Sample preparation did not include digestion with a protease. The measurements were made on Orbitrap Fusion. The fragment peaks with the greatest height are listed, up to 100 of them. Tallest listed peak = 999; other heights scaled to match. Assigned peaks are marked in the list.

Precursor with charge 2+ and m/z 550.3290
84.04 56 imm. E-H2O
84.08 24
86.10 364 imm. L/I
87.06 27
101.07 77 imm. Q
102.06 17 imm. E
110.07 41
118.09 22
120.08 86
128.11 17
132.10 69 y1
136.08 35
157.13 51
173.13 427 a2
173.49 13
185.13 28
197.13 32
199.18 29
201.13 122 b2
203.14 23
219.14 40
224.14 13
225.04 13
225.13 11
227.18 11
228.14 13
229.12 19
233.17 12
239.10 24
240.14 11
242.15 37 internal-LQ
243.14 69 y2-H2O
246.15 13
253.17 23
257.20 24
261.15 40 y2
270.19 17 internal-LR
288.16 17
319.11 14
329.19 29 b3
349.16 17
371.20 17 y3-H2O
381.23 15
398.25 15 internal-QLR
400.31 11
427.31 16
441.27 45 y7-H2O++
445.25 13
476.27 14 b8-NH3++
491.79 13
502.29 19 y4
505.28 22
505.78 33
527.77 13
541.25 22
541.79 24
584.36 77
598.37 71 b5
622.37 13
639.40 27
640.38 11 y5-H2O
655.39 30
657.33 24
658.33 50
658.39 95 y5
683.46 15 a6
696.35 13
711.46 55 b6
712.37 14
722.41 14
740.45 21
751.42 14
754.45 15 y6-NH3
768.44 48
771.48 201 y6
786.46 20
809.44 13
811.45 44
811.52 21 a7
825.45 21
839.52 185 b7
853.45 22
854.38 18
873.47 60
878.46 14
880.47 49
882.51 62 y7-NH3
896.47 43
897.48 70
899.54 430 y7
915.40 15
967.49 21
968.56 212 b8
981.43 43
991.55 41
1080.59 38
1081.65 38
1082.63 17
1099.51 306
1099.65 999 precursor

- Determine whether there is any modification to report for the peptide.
  No modification to report.

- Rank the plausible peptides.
  1) SLQLRIQEL - 0.99

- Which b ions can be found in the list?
  b2, b3, b5, b6, b7 and b8.

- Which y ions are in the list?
  y1, y2, y4, y5, y6 and y7.